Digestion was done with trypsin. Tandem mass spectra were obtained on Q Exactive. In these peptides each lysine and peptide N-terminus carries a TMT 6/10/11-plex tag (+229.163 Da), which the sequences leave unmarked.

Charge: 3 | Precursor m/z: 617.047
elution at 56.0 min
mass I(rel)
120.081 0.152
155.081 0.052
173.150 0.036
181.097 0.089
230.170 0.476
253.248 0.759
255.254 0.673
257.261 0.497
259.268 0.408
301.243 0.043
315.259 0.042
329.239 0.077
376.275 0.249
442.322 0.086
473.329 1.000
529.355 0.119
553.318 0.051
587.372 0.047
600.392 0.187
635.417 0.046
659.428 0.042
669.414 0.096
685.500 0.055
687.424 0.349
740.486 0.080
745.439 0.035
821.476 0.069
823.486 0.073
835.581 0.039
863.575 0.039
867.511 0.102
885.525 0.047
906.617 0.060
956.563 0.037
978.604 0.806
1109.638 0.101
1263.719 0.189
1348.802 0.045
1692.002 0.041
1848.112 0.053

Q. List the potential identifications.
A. LKYDMPGIPK
Confidence: 0.99

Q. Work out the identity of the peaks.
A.
473.329	y2
978.604	b4
230.170	whole tag
376.275	y1
1263.719	b7
1109.638	b5
740.486	y5
315.259	a1
863.575	b3
835.581	a3
Likely interfering peptide: VLSASPTAFSANPK, charge 3, m/z 616.69; its peaks: b2 442.322, b3 529.355, y3 587.372, b4 600.392, b5 687.424, y5 745.439, b7 885.525, b8 956.563